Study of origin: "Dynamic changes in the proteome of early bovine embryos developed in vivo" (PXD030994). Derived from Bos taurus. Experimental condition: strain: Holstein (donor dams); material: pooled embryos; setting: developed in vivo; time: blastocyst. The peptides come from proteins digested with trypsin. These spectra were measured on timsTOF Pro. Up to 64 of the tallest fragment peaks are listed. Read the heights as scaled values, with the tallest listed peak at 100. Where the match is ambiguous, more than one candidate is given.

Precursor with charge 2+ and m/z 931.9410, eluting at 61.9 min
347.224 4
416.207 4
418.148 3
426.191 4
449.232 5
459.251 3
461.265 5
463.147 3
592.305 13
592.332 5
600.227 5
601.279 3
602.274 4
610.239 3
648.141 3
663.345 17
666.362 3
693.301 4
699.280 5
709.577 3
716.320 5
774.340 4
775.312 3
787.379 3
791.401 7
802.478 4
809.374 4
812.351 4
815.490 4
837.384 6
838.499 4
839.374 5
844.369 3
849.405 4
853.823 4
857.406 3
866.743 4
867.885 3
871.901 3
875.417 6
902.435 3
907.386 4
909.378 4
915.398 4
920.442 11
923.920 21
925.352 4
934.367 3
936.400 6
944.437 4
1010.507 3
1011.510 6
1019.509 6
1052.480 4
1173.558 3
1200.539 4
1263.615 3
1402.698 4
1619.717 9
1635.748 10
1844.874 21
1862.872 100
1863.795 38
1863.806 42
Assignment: NITGTDNQVEQAMNSLK
Confidence in the match: secure
Competing matches: n/a
Modified residues: none; Molecular formula: C75H127N23O30S; Monoisotopic mass: 1861.8840 Da; Mass error: -8.9 ppm; Bonds covered: 10 of 16; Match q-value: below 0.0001; Protein: Pseudouridylate synthase 7 homolog (PUS7, Q08DI8); Protein positions: 349-365; Taxon: Bos taurus; Measured neutral mass: 1861.867 Da
Fragment ions:
mz,ion
1862.872,p+
663.345,y6+
592.305,y5+
920.442,y8+
1635.748,y15+
791.401,y7+
1019.509,y9+
699.280,b7-NH3+
461.265,y4+
716.320,b7+
347.224,y3+
602.274,b6+
1200.539,b11+
809.374,y15-H2O++
902.435,y8-H2O+
844.369,b8+
Further peaks fit a co-eluting peptide: M(+15.99)EEGEVYAIETFGSTGK/2 at m/z 932.41, with y5+ 449.232, b4+ 463.147, b8+ 925.352, y10+ 1010.507